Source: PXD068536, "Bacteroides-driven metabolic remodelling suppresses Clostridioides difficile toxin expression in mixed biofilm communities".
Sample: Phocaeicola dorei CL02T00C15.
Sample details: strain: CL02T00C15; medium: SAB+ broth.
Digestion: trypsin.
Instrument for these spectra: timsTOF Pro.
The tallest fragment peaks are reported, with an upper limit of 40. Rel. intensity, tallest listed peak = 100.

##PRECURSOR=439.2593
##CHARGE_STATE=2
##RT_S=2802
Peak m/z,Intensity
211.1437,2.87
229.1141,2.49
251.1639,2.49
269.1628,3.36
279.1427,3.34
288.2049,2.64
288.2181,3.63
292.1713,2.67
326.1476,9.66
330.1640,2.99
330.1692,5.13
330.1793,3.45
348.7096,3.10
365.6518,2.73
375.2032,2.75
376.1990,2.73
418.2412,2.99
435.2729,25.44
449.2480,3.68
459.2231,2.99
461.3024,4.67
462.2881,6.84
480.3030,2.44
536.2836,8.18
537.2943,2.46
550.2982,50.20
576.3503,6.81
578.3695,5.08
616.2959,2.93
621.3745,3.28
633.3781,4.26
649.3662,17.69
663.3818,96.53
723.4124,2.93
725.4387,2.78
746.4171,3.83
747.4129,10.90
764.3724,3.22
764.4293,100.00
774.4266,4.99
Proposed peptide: LTDLFLR
Estimated confidence: 0.98
Other possibilities: none close
Modified residues: none | Chemical formula: C41H68N10O11 | Precursor error: -3.3 ppm | Protein: TonB family protein (F2Y61_21695, A0A5M5ZNP7) | Location: 122-128
Assignments: 288.2049 (y2); 435.2729 (y3); 663.3818 (y5); 764.4293 (y6); 330.1640 (b3); 418.2412 (y3-NH3); 746.4171 (y6-H2O); 747.4129 (y6-NH3)